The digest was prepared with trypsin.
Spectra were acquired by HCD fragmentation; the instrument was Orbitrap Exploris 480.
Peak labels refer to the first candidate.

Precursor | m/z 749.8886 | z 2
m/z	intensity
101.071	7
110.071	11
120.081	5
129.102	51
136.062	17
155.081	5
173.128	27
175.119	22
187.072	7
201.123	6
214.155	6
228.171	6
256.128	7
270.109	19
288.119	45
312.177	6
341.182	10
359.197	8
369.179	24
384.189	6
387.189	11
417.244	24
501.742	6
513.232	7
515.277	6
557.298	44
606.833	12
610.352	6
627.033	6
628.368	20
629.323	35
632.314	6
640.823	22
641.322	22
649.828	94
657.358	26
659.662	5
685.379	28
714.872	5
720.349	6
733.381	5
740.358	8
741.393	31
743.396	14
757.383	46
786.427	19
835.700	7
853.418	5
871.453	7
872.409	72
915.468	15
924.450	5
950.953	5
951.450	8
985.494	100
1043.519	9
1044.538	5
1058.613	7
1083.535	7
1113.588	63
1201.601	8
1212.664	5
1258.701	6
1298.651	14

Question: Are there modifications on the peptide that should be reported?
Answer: No, nothing to report.

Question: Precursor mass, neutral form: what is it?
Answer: Take the m/z, subtract 1.00728, multiply what remains by 2, and you get 1497.763 Da.

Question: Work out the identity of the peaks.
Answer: y1 at 175.119, y2 at 312.177, y5 at 685.379, y6 at 786.427, y7 at 915.468, y8 at 1043.519, y10 at 1201.601, y11 at 1298.651, y11++ at 649.828, b2 at 201.123, y11-H2O++ at 640.823, a2 at 173.128, internal PGT at 256.128, internal PGTQ at 384.189, internal PGTQE at 513.232, Imm-Q at 101.071, Imm-H at 110.071, y11-H2O++ M+1 at 641.322

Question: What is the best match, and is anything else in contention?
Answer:
1. SIPGTQETPYIHR, probability 0.99

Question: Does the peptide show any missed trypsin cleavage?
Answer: No site was missed.

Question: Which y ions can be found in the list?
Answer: y1, y2, y5, y6, y7, y8, y10 and y11.